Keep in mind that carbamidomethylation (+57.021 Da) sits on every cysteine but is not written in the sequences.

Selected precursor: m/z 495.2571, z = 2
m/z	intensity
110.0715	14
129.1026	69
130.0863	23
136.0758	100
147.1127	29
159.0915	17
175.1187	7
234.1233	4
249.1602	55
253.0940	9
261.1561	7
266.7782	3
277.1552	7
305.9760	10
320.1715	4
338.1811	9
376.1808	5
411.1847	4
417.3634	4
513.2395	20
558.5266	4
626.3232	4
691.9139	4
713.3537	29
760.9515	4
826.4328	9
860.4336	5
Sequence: YLSLHDNK (very high)
Modifications: none; Chemical formula: C44H68N12O14; Explained intensity: 85%; Bonds covered: 7 of 7; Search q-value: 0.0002; Protein match: WD repeat-containing protein 82 (WDR82, Q6UXN9); Position in protein: 91-98; Residues the ladder does not order: none
Identified fragments:
110.0715: H immonium
129.1026: y_1-H2O
130.0863: y_1-NH3
136.0758: Y immonium
147.1127: y_1
249.1602: a_2
253.0940: HD internal
261.1561: y_2
277.1552: b_2
320.1715: SLH-H2O internal
338.1811: SLH internal
376.1808: y_3
513.2395: y_4
626.3232: y_5
713.3537: y_6
826.4328: y_7

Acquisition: Sample origin: Homo sapiens. Recorded for this sample: run type: fraction series; material: kidney cortex biopsy, pooled; fraction: gel slice 17. Digested with trypsin. Spectrometer: Q Exactive HF.